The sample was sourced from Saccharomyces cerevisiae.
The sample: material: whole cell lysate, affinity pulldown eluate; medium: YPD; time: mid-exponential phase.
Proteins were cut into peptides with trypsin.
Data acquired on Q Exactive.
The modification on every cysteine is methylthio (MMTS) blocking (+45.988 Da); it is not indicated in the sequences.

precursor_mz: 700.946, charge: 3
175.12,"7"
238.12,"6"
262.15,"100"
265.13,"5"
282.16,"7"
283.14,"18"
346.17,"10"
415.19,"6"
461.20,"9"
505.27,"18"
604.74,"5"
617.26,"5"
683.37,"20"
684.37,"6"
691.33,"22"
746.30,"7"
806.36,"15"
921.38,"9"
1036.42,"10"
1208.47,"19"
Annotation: y1 +R at 175.12; y2 +S at 262.15; y4 +KD at 505.27; y6 +GE at 691.33; y6^2 at 346.17; y7 +D at 806.36; y8 +D at 921.38; y8^2 at 461.20; y9 +D at 1036.42; y11 +GD at 1208.47; y11^2 at 604.74; b4 at 415.19; b6 +SD at 617.26; b7 +E at 746.30; b3-H2O at 282.16; b3-NH3 at 283.14
Candidate: NGKDSDEFGDDDDGEKDSR
Match confidence: 99%
Alternatives: none
PTMs: none | Molecular formula: C81H121N25O41 | Calculated mass: 2099.8152 Da | Bonds covered: 11 of 18 | Taxon: Saccharomyces cerevisiae